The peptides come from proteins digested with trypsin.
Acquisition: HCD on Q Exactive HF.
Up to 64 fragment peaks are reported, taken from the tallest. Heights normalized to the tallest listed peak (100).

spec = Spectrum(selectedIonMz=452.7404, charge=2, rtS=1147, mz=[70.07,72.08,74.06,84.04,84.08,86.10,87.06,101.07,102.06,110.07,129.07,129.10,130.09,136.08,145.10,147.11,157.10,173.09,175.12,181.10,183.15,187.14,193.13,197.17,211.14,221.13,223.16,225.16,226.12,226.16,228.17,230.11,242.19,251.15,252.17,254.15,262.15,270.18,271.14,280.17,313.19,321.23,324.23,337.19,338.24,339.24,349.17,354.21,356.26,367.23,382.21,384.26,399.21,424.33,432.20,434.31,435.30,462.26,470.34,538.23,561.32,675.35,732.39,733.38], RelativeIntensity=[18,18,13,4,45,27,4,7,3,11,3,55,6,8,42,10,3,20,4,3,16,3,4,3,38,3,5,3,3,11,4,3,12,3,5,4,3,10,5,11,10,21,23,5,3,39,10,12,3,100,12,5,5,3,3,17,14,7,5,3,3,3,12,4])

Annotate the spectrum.
72.08 imm(V), 74.06 a1, 84.08 imm(K-NH3), 86.10 imm(L/I), 87.06 imm(N), 129.10 y1-H2O, 130.09 y1-NH3, 145.10 a2, 147.11 y1, 173.09 b2, 230.11 b3, 271.14 GNV internal, 349.17 y3, 462.26 y4, 561.32 y5, 732.39 y7

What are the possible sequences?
{"TAGNVLSDK": "99%"}

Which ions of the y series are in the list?
y1, y3, y4, y5 and y7.

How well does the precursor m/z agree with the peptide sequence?
m/z (calc) = 452.7404; error = +0.1 ppm.

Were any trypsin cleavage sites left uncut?
None.

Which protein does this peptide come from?
Nebulin (Neb, A0A571BF58), residues 372 to 380; the same sequence is also encoded elsewhere (other genes: 1).